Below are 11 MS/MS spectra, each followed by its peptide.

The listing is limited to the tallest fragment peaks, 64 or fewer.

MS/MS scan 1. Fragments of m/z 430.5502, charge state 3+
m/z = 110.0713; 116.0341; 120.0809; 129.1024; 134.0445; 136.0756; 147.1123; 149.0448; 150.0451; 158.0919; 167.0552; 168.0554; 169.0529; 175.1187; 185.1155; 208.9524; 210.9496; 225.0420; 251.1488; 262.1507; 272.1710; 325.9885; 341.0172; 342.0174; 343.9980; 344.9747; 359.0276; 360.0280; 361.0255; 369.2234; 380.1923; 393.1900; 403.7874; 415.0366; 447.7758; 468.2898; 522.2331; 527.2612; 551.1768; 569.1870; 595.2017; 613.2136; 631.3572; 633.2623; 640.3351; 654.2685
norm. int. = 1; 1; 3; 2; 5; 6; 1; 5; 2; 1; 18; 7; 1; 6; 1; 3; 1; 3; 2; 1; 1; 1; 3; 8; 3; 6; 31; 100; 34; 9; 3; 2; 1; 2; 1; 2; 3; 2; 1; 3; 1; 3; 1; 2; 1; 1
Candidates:
1) IHEFLQEMSR, 0.90
Modified residues: none | Bonds covered: 7 of 9
Marked peaks: [(110.0713, "H immonium"), (120.0809, "F immonium"), (158.0919, "y1-NH3+"), (175.1187, "y1+"), (251.1488, "b2+"), (262.1507, "y2+"), (380.1923, "b3+"), (393.1900, "y3+"), (522.2331, "y4+"), (527.2612, "b4+"), (633.2623, "y5-NH3+")]

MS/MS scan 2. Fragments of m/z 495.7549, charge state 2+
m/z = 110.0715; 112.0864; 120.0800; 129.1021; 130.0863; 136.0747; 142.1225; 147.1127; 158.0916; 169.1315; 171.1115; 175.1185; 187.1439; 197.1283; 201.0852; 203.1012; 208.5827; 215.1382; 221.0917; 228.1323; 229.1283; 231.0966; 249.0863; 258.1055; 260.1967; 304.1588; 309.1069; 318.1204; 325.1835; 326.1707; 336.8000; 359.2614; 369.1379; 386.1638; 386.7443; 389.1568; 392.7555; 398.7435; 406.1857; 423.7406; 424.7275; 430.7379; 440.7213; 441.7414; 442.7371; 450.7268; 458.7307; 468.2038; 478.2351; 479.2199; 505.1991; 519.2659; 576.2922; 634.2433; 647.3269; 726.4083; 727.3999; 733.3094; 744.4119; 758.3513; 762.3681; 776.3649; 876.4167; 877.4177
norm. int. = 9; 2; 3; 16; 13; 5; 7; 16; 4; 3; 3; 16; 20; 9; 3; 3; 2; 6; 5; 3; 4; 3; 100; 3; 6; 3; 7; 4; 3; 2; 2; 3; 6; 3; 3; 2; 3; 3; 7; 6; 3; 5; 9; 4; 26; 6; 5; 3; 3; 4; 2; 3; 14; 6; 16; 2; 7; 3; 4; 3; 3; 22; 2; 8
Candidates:
1) LTEAGIAC(cam)R, 0.99
Modified residues: carbamidomethylation on C8 | Bonds covered: 7 of 8
Marked peaks: [(112.0864, "R-NH3 immonium"), (158.0916, "y1-NH3+"), (175.1185, "y1+"), (187.1439, "a2+"), (197.1283, "b2-H2O+"), (215.1382, "b2+"), (258.1055, "internal-EAG"), (318.1204, "y2-NH3+"), (326.1707, "b3-H2O+"), (389.1568, "y3-NH3+"), (406.1857, "y3+"), (519.2659, "y4+"), (576.2922, "y5+"), (647.3269, "y6+"), (776.3649, "y7+"), (877.4177, "y8+")]

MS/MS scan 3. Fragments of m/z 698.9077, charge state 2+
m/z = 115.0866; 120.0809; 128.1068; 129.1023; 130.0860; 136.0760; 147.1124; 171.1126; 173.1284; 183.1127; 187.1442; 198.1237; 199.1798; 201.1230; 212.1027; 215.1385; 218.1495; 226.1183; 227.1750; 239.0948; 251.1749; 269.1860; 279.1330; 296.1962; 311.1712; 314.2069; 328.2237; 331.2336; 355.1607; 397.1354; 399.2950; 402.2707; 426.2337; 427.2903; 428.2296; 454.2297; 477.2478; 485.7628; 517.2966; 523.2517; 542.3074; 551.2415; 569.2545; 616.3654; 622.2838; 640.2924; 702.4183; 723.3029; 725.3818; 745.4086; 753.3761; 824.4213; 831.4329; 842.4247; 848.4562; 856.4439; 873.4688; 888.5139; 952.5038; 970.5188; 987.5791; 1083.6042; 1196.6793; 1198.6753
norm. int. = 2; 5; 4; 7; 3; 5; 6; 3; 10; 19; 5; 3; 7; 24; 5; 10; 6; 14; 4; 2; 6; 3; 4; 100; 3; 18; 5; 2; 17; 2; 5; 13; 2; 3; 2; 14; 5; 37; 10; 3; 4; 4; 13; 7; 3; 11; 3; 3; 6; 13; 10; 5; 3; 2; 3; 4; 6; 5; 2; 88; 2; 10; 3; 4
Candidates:
1) VTILPQEVDALAK, 0.99
Modified residues: none | Bonds covered: 11 of 12
Marked peaks: [(129.1023, "y1-H2O+"), (130.0860, "y1-NH3+"), (147.1124, "y1+"), (173.1284, "a2+"), (183.1127, "b2-H2O+"), (187.1442, "internal-TI-CO"), (198.1237, "internal-PQ-CO"), (199.1798, "internal-IL-CO"), (201.1230, "b2+"), (215.1385, "internal-TI"), (218.1495, "y2+"), (226.1183, "internal-PQ"), (227.1750, "internal-IL"), (296.1962, "b3-H2O+"), (314.2069, "b3+"), (328.2237, "internal-TIL"), (331.2336, "y3+"), (355.1607, "internal-PQE"), (399.2950, "a4+"), (402.2707, "y4+"), (427.2903, "b4+"), (428.2296, "y8-H2O++"), (454.2297, "internal-PQEV"), (477.2478, "y9-NH3++"), (485.7628, "y9++"), (517.2966, "y5+"), (542.3074, "y10++"), (569.2545, "internal-PQEVD"), (616.3654, "y6+"), (640.2924, "internal-PQEVDA"), (745.4086, "y7+"), (856.4439, "y8-NH3+"), (873.4688, "y8+"), (952.5038, "y9-H2O+"), (970.5188, "y9+"), (1083.6042, "y10+"), (1196.6793, "y11+")]

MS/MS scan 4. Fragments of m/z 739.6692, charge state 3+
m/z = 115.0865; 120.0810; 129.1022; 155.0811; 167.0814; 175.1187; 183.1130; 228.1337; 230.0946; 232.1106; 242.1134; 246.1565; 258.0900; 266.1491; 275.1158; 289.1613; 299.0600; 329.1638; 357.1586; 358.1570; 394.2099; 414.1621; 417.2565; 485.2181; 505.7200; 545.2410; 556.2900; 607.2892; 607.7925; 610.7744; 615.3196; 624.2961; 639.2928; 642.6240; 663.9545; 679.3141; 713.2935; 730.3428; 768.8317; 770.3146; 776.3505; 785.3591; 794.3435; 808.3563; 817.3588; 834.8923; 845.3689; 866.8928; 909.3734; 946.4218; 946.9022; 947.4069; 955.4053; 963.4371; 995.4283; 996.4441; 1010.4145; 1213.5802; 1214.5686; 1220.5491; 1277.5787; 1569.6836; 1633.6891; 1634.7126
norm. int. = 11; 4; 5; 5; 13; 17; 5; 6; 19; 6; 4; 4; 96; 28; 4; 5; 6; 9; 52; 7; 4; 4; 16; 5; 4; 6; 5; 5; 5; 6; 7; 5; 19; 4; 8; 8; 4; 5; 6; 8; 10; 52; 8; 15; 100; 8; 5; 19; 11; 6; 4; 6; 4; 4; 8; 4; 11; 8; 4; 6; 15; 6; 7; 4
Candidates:
1) AGVPC(cam)VPGSDGPLTDDM(ox)DKNR, 0.99
Modified residues: carbamidomethylation on C5 and oxidation on M17 | Bonds covered: 14 of 20
Marked peaks: [(175.1187, "y1+"), (228.1337, "b3+"), (242.1134, "internal-PGS"), (289.1613, "y2+"), (357.1586, "internal-VPC(cam)"), (414.1621, "internal-PGSDG"), (417.2565, "y3+"), (485.2181, "b5+"), (505.7200, "y8++"), (607.2892, "y11-CH4SO++"), (607.7925, "y11-CH4SO++ M+1"), (610.7744, "y10++"), (615.3196, "y5-CH4SO+"), (639.2928, "y11++"), (663.9545, "y18+++"), (679.3141, "y5+"), (730.3428, "y6-CH4SO+"), (768.8317, "y14++"), (785.3591, "y15-CH4SO++"), (794.3435, "y6+"), (808.3563, "y15-H2O++"), (817.3588, "y15++"), (834.8923, "y16-CH4SO++"), (845.3689, "y7-CH4SO+"), (866.8928, "y16++"), (909.3734, "y7+"), (946.4218, "y8-CH4SO+"), (946.9022, "y17++"), (947.4069, "y17++ M+1"), (963.4371, "y18-CH4SO++"), (995.4283, "y18++"), (1010.4145, "y8+"), (1213.5802, "y11-CH4SO+"), (1220.5491, "y10+"), (1277.5787, "y11+"), (1633.6891, "y15+")]

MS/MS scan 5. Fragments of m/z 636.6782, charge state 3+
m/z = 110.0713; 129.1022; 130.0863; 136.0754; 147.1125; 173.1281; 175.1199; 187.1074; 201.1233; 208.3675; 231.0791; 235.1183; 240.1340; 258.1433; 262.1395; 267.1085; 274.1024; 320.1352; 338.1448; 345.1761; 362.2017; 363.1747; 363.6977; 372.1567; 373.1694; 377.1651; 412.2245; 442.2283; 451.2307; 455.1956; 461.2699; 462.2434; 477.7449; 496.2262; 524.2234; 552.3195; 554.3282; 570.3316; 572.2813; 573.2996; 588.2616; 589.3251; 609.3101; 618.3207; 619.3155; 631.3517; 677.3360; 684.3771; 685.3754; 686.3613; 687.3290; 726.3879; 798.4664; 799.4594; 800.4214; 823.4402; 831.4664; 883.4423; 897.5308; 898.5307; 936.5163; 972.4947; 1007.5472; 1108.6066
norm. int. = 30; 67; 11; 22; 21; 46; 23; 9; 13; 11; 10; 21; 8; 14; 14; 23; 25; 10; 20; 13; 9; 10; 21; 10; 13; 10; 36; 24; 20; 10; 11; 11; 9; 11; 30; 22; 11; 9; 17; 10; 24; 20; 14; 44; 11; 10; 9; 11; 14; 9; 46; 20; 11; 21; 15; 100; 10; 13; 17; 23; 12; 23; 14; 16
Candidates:
1) KEDGSAVITALPHQVSGAK, 0.99
Modified residues: none | Bonds covered: 13 of 18
Marked peaks: [(110.0713, "H immonium"), (129.1022, "y1-H2O+"), (130.0863, "y1-NH3+"), (147.1125, "y1+"), (187.1074, "internal-VS"), (201.1233, "y2-NH3+"), (235.1183, "internal-PH"), (240.1340, "b2-H2O+"), (258.1433, "b2+"), (345.1761, "a3+"), (362.2017, "y4+"), (363.1747, "internal-PHQ"), (363.6977, "y7++"), (373.1694, "b3+"), (412.2245, "y8++"), (442.2283, "b9-H2O++"), (451.2307, "b9++"), (461.2699, "y5+"), (462.2434, "internal-PHQV"), (477.7449, "b10-H2O++"), (588.2616, "b6+"), (589.3251, "y6+"), (687.3290, "b7+"), (726.3879, "y7+"), (800.4214, "b8+"), (823.4402, "y8+"), (883.4423, "b9-H2O+"), (936.5163, "y9+"), (972.4947, "b10+"), (1007.5472, "y10+"), (1108.6066, "y11+")]

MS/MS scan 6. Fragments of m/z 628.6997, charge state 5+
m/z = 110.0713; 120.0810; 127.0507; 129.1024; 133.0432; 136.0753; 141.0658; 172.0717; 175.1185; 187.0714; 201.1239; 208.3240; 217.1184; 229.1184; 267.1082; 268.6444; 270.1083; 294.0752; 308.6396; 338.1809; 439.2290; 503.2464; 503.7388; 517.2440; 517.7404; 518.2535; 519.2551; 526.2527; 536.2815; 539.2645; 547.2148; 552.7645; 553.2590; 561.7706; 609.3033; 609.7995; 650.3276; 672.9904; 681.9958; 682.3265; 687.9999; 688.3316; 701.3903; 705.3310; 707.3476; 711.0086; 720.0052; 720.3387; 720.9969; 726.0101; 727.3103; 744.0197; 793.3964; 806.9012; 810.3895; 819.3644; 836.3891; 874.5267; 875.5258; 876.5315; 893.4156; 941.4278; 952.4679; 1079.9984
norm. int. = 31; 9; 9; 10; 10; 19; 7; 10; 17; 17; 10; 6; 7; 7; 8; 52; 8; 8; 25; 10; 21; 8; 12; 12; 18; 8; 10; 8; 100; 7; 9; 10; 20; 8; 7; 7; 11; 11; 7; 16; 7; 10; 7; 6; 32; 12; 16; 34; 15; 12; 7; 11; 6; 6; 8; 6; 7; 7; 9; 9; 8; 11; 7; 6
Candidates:
1) QTFTHEIGHALGLSHPGDYNAGEGNPTYR, 0.90
Modified residues: none | Bonds covered: 12 of 28
Marked peaks: [(110.0713, "H immonium"), (120.0810, "F immonium"), (136.0753, "Y immonium"), (172.0717, "internal-GN"), (175.1185, "y1+"), (187.0714, "internal-GE"), (201.1239, "internal-LS"), (267.1082, "internal-HE"), (268.6444, "y4++"), (270.1083, "internal-PGD"), (338.1809, "y2+"), (439.2290, "y3+"), (517.2440, "b9-H2O++"), (517.7404, "b9-NH3++"), (519.2551, "y4-NH3+"), (526.2527, "b9++"), (536.2815, "y4+"), (547.2148, "internal-PGDYN"), (552.7645, "b10-H2O++"), (553.2590, "b10-NH3++"), (561.7706, "b10++"), (609.3033, "b11-H2O++"), (609.7995, "b11-NH3++"), (650.3276, "y5+"), (687.9999, "b19+++"), (688.3316, "b19+++ M+1"), (707.3476, "y6+"), (726.0101, "b20+++"), (727.3103, "b6-NH3+"), (806.9012, "b15-NH3++"), (819.3644, "y7-NH3+"), (836.3891, "y7+"), (893.4156, "y8+"), (1079.9984, "b20-NH3++")]

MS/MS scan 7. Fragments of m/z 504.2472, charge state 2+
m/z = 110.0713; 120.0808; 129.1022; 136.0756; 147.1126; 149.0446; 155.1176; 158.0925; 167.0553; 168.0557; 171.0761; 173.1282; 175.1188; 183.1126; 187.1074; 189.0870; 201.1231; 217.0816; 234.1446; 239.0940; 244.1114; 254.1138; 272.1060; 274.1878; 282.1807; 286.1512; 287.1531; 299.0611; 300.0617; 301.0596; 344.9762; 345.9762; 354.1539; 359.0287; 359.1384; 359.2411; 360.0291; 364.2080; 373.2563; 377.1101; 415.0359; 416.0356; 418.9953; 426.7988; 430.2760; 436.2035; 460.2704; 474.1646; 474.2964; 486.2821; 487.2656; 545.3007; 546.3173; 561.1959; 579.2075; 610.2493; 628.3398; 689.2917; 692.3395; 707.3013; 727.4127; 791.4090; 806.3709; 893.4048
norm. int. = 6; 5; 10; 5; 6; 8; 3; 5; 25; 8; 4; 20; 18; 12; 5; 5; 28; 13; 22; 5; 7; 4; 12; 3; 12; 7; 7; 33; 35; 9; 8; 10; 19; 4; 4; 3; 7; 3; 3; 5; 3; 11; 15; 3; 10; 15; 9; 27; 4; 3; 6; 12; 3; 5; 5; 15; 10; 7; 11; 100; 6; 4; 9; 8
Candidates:
1) TDVM(ox)DAALR, 0.90
Modified residues: oxidation on M4 | Bonds covered: 6 of 8
Marked peaks: [(158.0925, "y1-NH3+"), (175.1188, "y1+"), (189.0870, "a2+"), (217.0816, "b2+"), (359.2411, "y3+"), (430.2760, "y4+"), (545.3007, "y5+"), (628.3398, "y6-CH4SO+"), (692.3395, "y6+"), (727.4127, "y7-CH4SO+"), (791.4090, "y7+")]

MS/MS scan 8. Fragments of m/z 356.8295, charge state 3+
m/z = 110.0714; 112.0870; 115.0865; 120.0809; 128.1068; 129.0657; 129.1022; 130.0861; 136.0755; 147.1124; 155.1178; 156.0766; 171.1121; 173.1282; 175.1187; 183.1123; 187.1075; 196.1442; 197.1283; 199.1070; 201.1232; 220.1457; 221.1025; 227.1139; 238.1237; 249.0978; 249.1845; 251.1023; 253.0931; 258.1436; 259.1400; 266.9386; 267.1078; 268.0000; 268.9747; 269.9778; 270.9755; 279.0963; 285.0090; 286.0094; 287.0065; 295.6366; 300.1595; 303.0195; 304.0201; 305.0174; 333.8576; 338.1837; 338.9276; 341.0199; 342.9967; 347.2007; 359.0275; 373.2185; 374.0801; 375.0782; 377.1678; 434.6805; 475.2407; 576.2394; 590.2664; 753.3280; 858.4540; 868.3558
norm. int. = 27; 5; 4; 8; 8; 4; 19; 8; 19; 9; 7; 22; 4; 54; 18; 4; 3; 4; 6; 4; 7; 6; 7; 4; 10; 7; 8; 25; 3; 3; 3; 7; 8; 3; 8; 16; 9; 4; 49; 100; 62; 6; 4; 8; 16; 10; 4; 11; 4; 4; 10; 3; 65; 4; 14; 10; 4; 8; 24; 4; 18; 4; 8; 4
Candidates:
1) TVDYDHYR, 0.99
Modified residues: none | Bonds covered: 6 of 7
Marked peaks: [(110.0714, "H immonium"), (112.0870, "R-NH3 immonium"), (136.0755, "Y immonium"), (173.1282, "a2+"), (175.1187, "y1+"), (183.1123, "b2-H2O+"), (201.1232, "b2+"), (238.1237, "y3++"), (295.6366, "y4++"), (338.1837, "y2+"), (377.1678, "y5++"), (434.6805, "y6++"), (475.2407, "y3+"), (590.2664, "y4+"), (753.3280, "y5+"), (868.3558, "y6+")]

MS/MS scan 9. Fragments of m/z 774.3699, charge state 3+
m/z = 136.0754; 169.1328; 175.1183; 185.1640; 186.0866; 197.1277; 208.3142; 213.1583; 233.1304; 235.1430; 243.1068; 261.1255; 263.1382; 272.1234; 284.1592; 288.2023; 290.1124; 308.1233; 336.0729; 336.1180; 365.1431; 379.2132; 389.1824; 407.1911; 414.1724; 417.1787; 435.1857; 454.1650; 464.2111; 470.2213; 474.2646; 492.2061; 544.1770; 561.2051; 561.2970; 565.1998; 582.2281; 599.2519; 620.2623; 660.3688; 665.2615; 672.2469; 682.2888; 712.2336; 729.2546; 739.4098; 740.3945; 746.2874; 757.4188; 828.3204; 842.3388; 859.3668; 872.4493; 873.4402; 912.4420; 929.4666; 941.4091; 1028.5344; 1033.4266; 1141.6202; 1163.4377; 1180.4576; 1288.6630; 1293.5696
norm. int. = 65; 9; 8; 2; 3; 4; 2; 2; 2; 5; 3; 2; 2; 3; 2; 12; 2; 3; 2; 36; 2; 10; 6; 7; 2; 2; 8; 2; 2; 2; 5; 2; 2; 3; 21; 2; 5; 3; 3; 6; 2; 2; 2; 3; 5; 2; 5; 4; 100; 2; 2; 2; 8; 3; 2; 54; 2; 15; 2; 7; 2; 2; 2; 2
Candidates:
1) GDYVGQGNNQM(ox)LVGDPVSGEIR, 0.99
Modified residues: oxidation on M11 | Bonds covered: 15 of 21
Marked peaks: [(136.0754, "Y immonium"), (169.1328, "internal-PV-CO"), (175.1183, "y1+"), (185.1640, "internal-LV-CO"), (186.0866, "internal-GQ"), (197.1277, "internal-PV"), (213.1583, "internal-LV"), (233.1304, "internal-M(ox)L-CO"), (235.1430, "internal-YV-CO"), (243.1068, "internal-NQ"), (261.1255, "internal-M(ox)L"), (263.1382, "internal-YV"), (272.1234, "internal-VGD"), (284.1592, "internal-PVS"), (288.2023, "y2+"), (308.1233, "a3+"), (336.1180, "b3+"), (379.2132, "y7++"), (389.1824, "internal-QM(ox)L"), (407.1911, "a4+"), (414.1724, "internal-QGNN"), (417.1787, "b4-H2O+"), (435.1857, "b4+"), (464.2111, "a5+"), (470.2213, "internal-PVSGE"), (474.2646, "y4+"), (492.2061, "b5+"), (561.2970, "y5+"), (620.2623, "b6+"), (660.3688, "y6+"), (739.4098, "y7-H2O+"), (740.3945, "y7-NH3+"), (757.4188, "y7+"), (872.4493, "y8+"), (912.4420, "y9-NH3+"), (929.4666, "y9+"), (1028.5344, "y10+"), (1033.4266, "b10+"), (1141.6202, "y11+"), (1163.4377, "b11-NH3+"), (1180.4576, "b11+"), (1288.6630, "y12+")]

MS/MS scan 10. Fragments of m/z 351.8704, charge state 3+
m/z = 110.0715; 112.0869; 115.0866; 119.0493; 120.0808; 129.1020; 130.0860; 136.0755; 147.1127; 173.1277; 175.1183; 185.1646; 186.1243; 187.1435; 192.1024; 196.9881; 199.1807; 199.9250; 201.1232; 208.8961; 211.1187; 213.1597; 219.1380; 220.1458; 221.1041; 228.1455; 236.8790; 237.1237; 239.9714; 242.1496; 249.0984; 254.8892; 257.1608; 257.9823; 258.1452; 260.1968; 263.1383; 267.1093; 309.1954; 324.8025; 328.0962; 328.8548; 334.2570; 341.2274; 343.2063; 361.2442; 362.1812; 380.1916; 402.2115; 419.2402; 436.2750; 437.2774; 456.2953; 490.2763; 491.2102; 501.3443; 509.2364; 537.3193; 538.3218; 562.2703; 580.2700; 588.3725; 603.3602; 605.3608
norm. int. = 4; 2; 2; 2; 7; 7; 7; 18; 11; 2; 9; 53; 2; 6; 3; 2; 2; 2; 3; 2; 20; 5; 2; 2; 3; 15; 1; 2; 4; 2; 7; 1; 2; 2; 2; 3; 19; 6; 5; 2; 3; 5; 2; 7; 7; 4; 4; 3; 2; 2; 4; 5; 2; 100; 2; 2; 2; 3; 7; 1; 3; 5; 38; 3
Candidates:
1) EHLEALTLK, 0.90
Modified residues: none | Bonds covered: 7 of 8
Marked peaks: [(110.0715, "H immonium"), (129.1020, "y1-H2O+"), (130.0860, "y1-NH3+"), (147.1127, "y1+"), (249.0984, "b2-H2O+"), (260.1968, "y2+"), (267.1093, "b2+"), (361.2442, "y3+"), (362.1812, "b3-H2O+"), (380.1916, "b3+"), (509.2364, "b4+"), (562.2703, "b5-H2O+"), (580.2700, "b5+")]

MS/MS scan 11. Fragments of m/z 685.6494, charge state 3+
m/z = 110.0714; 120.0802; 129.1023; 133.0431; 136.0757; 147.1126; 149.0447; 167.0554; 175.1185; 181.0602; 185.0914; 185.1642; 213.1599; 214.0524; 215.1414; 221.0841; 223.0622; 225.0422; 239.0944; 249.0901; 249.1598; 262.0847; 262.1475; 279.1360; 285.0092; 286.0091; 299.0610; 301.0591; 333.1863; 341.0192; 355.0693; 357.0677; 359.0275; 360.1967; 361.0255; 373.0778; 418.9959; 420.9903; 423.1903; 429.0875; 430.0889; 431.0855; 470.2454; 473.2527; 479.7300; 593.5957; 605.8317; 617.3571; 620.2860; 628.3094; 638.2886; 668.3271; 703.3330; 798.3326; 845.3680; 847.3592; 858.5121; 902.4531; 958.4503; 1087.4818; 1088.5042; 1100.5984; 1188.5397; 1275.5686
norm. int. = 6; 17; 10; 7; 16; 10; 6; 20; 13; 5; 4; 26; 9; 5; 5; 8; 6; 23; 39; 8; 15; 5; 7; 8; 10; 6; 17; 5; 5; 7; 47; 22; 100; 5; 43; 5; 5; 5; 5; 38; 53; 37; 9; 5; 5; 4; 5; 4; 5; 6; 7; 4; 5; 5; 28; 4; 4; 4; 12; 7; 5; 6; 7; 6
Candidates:
1) VLTM(ox)GDFSTELC(cam)GGTHASR, 0.99
Modified residues: oxidation on M4 and carbamidomethylation on C12 | Bonds covered: 11 of 18
Marked peaks: [(110.0714, "H immonium"), (120.0802, "F immonium"), (133.0431, "C(cam) immonium"), (175.1185, "y1+"), (185.1642, "a2+"), (213.1599, "b2+"), (262.1475, "y2+"), (333.1863, "y3+"), (423.1903, "y8++"), (470.2454, "y4+"), (479.7300, "y9++"), (628.3094, "y6+"), (638.2886, "y12++"), (845.3680, "y8+"), (958.4503, "y9+"), (1087.4818, "y10+"), (1188.5397, "y11+"), (1275.5686, "y12+")]

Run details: Peptides were generated by digestion with trypsin. Data were collected with HCD fragmentation on Q Exactive.